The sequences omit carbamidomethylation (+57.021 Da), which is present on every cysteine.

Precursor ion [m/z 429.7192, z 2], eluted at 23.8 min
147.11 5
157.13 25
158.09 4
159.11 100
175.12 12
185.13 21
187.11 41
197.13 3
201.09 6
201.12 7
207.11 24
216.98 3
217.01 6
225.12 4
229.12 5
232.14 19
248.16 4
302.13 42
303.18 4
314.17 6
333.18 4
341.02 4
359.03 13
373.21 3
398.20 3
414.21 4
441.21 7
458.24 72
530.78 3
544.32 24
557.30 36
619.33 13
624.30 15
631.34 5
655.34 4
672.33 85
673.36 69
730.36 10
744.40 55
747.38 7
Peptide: SVDVPEGR (0.99)
Modified residues: none | Formula: C35H59N11O14 | Monoisotopic mass: 857.4243 Da | Matched intensity: 55% | Cleavages seen: 5 of 7 | Organism: Bos taurus | Observed mass: 857.424 Da | Order not shown by the fragments: S1-V2, P5-E6
Annotated peaks:
147.11 5 none
157.13 25 none
158.09 4 y1-NH3
159.11 100 a2
175.12 12 y1
185.13 21 none
187.11 41 b2
197.13 3 internal VP
201.09 6 none
201.12 7 none
207.11 24 none
216.98 3 none
217.01 6 none
225.12 4 none
229.12 5 none
232.14 19 y2
248.16 4 none
302.13 42 b3
303.18 4 none
314.17 6 internal VDV
333.18 4 none
341.02 4 none
359.03 13 none
373.21 3 none
398.20 3 none
414.21 4 none
441.21 7 y4-NH3
458.24 72 y4
530.78 3 none
544.32 24 none
557.30 36 y5
619.33 13 none
624.30 15 none
631.34 5 none
655.34 4 none
672.33 85 y6
673.36 69 none
730.36 10 none
744.40 55 none
747.38 7 none

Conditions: The sample was prepared from Bos taurus. Recorded for this sample: material: testes parenchyma. Proteins were subjected to digestion with trypsin. For these measurements the instrument was Q Exactive and fragmentation was done by HCD.